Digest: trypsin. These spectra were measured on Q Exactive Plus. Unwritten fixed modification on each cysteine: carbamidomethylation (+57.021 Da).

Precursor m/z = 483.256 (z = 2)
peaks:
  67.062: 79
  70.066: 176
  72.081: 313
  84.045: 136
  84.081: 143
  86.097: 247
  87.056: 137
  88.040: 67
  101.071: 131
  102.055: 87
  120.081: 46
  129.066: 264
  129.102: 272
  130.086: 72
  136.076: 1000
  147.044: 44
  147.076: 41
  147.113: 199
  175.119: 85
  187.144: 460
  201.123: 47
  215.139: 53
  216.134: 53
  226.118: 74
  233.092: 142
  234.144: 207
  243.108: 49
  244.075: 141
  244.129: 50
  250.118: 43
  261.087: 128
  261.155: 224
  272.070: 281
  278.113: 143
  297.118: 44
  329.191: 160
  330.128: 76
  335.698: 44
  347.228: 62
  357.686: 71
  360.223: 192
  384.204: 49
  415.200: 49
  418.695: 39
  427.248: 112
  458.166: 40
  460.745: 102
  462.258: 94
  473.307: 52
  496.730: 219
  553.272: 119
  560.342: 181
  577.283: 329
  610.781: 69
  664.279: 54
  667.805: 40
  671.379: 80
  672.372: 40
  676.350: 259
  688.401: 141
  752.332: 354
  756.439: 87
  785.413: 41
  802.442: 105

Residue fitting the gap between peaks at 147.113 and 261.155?
Subtraction gives 114.042, which matches the residue mass of asparagine (N) (114.043).

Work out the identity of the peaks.
y1 +K 147.113
y2 +N 261.155
y3 +V 360.223
y4 +I 473.307
y5 +S 560.342
y6 +Q 688.401
y7 +N 802.442
b2 +YN 278.113
y1-H2O 129.102
y1-NH3 130.086
y2-NH3 244.129
y6-NH3 671.379
y6-H2O++ 335.698
y7-NH3 785.413
b2-NH3 261.087
a2 250.118
imm. V 72.081
imm. Q-NH3 84.045
imm. K-NH3 84.081
imm. L/I 86.097
imm. N 87.056
imm. Q 101.071
imm. Y 136.076

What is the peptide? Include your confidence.
YNQSIVNK
Probability: 0.99

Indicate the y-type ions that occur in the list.
y1, y2, y3, y4, y5, y6 and y7.